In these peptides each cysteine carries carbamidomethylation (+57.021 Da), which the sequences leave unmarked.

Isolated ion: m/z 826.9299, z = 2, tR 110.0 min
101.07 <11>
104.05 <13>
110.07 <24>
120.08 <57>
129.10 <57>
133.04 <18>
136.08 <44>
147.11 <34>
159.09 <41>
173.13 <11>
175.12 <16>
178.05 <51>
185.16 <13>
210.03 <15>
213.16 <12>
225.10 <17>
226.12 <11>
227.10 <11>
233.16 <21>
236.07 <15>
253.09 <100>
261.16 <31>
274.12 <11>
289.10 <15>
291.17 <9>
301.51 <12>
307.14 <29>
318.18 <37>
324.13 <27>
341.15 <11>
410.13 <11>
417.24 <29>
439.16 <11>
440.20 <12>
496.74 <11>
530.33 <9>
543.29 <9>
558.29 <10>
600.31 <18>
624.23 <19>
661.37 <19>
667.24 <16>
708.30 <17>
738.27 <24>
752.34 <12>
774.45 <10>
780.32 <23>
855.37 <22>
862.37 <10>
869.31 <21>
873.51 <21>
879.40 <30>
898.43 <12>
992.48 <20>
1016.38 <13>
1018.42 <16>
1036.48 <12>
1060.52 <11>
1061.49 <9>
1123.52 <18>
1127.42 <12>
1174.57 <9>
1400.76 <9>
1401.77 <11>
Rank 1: DHADNNIVIMLVGNK (90%)
Calculated monoisotopic mass: 1651.8352 Da
Precursor error: +6.1 ppm
Intensity explained: 49%
Protein match: Ras-related protein Rab-11A (DPMN_038394, A0A9D4MGM6)
Protein positions: 111-125
Precursor neutral mass: 1651.845 Da
Matched peaks: imm. M (104.05), imm. H (110.07), y1-H2O (129.10), y1 (147.11), int IV-CO (185.16), int IV (213.16), a2 (225.10), b2 (253.09), y2 (261.16), y3 (318.18), b3 (324.13), y4 (417.24), b4 (439.16), b8(2+) (440.20), b9(2+) (496.74), y5 (530.33), y6 (661.37), b6 (667.24), a7 (752.34), y7 (774.45), b7 (780.32), b8-NH3 (862.37), y8 (873.51), b8 (879.40), b9 (992.48), b10 (1123.52), y13 (1400.76), y13 M+1 (1401.77)

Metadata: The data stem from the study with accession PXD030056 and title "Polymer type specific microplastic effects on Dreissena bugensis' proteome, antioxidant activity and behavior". Source species: Dreissena rostriformis bugensis. Sample conditions: material: digestive gland. Proteolysis was carried out with trypsin. Measured on Q Exactive HF-X.